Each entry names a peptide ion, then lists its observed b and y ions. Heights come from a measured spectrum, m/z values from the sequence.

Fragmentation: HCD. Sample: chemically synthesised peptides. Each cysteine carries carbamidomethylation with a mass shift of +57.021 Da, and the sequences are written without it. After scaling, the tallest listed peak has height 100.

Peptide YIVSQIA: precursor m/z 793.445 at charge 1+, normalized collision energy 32
203.139 8 y2
277.155 100 b2
331.198 7 y3
376.223 31 b3
418.230 5 y4
463.255 11 b4
591.314 14 b5
704.398 7 b6

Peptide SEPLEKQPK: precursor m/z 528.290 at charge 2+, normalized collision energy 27
217.082 11 b2
244.166 3 y2
372.224 1 y3
420.253 100 y7(2+)
500.319 3 y4
629.362 5 y5
742.446 3 y6
812.415 2 b7
839.499 20 y7

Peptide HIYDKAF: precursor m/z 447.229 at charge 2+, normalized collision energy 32
166.086 77 y1
237.123 24 y2
251.150 100 b2
329.171 3 b5(2+)
364.690 45 b6(2+)
365.218 9 y3
414.214 22 b3
480.245 8 y4
529.241 45 b4
643.309 18 y5
657.336 16 b5
728.373 6 b6
756.393 8 y6

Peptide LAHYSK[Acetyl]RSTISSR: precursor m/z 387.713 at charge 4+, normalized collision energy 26
175.095 4 y3(2+)
175.119 11 y1
185.128 2 b2
262.151 17 y2
322.187 10 b3
349.183 100 y3
362.861 2 b9(3+)
449.748 5 b7(2+)
455.241 36 y11(3+)
462.267 9 y4
478.920 72 y12(3+)
485.251 2 b4
488.780 4 y8(2+)
493.264 10 b8(2+)
532.296 21 y9(2+)
543.788 35 b9(2+)
613.828 77 y10(2+)
682.357 2 y11(2+)

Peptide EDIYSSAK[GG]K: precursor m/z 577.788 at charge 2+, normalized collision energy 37
147.113 15 y1
245.077 100 b2
358.161 13 b3
389.251 48 y2
460.288 23 y3
547.320 28 y4
634.352 81 y5
797.415 63 y6
910.499 7 y7

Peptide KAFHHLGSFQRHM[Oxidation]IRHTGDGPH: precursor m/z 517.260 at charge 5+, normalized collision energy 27
156.077 27 y1
200.139 2 b2
253.130 3 y2
310.151 15 y3
311.166 21 b5(2+)
360.657 4 y7(2+)
367.708 27 b6(2+)
396.219 3 b7(2+)
484.267 28 b4
568.943 6 y14(3+)
597.953 5 y15(3+)
616.961 100 y16(3+)
621.326 6 b5
654.655 62 y17(3+)
700.342 14 y18(3+)
777.387 14 b20(3+)

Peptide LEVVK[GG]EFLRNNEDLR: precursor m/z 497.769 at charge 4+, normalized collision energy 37
175.119 14 y1
243.134 37 b2
288.203 100 y2
342.202 11 b3
403.230 6 y3
441.271 3 b4
458.733 3 y7(2+)
515.275 8 y8(2+)
532.273 2 y4
588.810 24 y9(2+)
646.315 2 y5
653.331 34 y10(2+)
760.358 6 y6
774.400 24 y11(2+)
823.934 12 y12(2+)

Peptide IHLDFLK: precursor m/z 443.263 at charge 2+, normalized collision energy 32
147.113 32 y1
251.150 54 b2
260.197 12 y2
364.234 8 b3
386.721 100 y6(2+)
407.265 17 y3
479.261 10 b4
522.292 12 y4
626.330 20 b5
635.376 34 y5
739.414 2 b6
772.435 9 y6

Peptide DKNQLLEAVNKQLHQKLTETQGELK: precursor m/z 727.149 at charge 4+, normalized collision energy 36
147.113 100 y1
244.129 60 b2
260.197 88 y2
300.161 12 b5(2+)
356.703 3 b6(2+)
358.172 35 b3
389.239 8 y3
421.224 6 b7(2+)
446.261 42 y4
456.743 4 b8(2+)
486.231 25 b4
563.299 4 b10(2+)
573.822 12 y10(2+)
574.320 22 y5
587.320 4 b15(3+)
594.335 6 y15(3+)
599.315 35 b5
627.346 7 b11(2+)
630.018 10 b16(3+)
632.350 10 y16(3+)
637.851 11 y11(2+)
665.372 10 y17(3+)
667.713 6 b17(3+)
675.367 44 y6
689.052 10 y18(3+)
691.375 10 b12(2+)
701.395 19 b18(3+)
706.381 29 y12(2+)
712.399 21 b6
732.066 8 y19(3+)
744.410 4 b19(3+)
762.923 11 y13(2+)
769.760 11 y20(3+)
804.410 29 y7
807.455 17 y21(3+)
816.447 7 b14(2+)
826.952 11 y14(2+)
841.441 15 b7
850.141 6 y22(3+)
880.476 7 b15(2+)
888.156 12 y23(3+)
890.999 22 y15(2+)
905.457 58 y8
912.479 17 b8
920.494 10 b24(3+)
948.021 38 y16(2+)
997.555 17 y17(2+)
1011.547 6 b9
1018.542 38 y9
1033.074 19 y18(2+)
1097.595 19 y19(2+)
1146.636 19 y10
1154.137 15 y20(2+)
1210.679 7 y21(2+)
1274.695 8 y11

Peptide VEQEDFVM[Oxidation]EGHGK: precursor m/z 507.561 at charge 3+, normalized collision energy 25
147.113 3 y1
204.134 9 y2
229.118 68 b2
337.650 8 y6(2+)
341.193 4 y3
357.177 6 b3
387.184 8 y7(2+)
398.215 9 y4
460.718 12 y8(2+)
486.219 9 b4
518.232 14 y9(2+)
527.257 16 y5
582.753 31 y10(2+)
601.246 8 b5
646.782 100 y11(2+)
674.293 39 y6
711.304 62 y12(2+)
748.315 12 b6
773.361 10 y7
847.383 3 b7
920.429 5 y8
1035.456 8 y9
1164.499 4 y10

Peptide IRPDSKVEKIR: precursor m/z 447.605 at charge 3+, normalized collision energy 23
175.119 4 y1
270.192 4 b2
273.174 1 y4(2+)
288.203 4 y2
322.708 15 y5(2+)
349.203 6 b6(2+)
386.756 1 y6(2+)
398.737 12 b7(2+)
416.298 7 y3
430.272 100 y7(2+)
463.259 4 b8(2+)
482.272 55 b4
527.306 4 b9(2+)
536.311 9 y9(2+)
545.341 21 y4
569.304 4 b5
583.848 3 b10(2+)
614.362 62 y10(2+)
644.409 14 y5
697.399 10 b6

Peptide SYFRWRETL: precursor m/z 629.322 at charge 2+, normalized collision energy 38
132.102 32 y1
233.150 37 y2
251.103 89 b2
398.171 11 b3
448.730 58 b6(2+)
504.275 16 y7(2+)
513.251 32 b7(2+)
518.293 26 y4
554.272 47 b4
563.775 26 b8(2+)
704.373 100 y5
740.352 11 b5